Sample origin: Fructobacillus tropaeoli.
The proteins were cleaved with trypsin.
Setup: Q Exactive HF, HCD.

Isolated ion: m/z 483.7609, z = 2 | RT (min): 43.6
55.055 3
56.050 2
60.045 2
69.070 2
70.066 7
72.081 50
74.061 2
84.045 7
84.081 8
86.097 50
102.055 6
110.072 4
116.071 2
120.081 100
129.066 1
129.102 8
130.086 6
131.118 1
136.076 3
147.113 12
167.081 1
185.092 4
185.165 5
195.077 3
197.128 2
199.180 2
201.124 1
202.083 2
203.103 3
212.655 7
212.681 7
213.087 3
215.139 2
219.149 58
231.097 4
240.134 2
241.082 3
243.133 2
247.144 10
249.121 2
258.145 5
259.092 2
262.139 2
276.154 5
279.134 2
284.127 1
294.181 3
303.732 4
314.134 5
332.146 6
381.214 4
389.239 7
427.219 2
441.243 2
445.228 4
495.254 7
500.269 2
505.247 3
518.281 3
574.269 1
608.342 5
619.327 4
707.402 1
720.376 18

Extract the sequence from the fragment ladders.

The 2+ precursor ion, m/z 483.7609, has neutral mass 965.507 Da.

From a start of water plus a proton (19.018), the y ions read from the C-terminal end:
y1 147.113: +128.095 = K
y2 276.154: +129.041 = E
y3 389.239: +113.085 = L/I
y4 518.281: +129.042 = E
y5 619.327: +101.046 = T
y6 720.376: +101.049 = T
Going from the last y ion to the whole peptide (MH+): 246.14 = perhaps F + V (order unknown)

That gives <246.14>TTELEK; these steps do not settle the rest. Leu and Ile weigh the same, so both are written L.

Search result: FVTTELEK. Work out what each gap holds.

The gap of 246.14 is FV, calculated 246.137.
Its calculated mass is 965.507 Da, and the precursor gives 965.507.

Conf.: near certain, 99%
Peak assignments: 147.11: y1, 276.15: y2, 389.24: y3, 518.28: y4, 619.33: y5, 720.38: y6, 247.14: b2, 129.10: y1-H2O, 130.09: y1-NH3, 258.15: y2-H2O, 500.27: y4-H2O, 219.15: a2, 185.09: int TT-H2O, 201.12: int VT, 203.10: int TT, 213.09: int TE-H2O, 215.14: int EL-CO, 231.10: int TE, 243.13: int EL, 314.13: int TTE-H2O, 332.15: int TTE, 445.23: int TTEL, 72.08: immonium V, 74.06: immonium T, 84.05: immonium E-H2O, 84.08: immonium K-NH3, 86.10: immonium L/I, 102.06: immonium E, 120.08: immonium F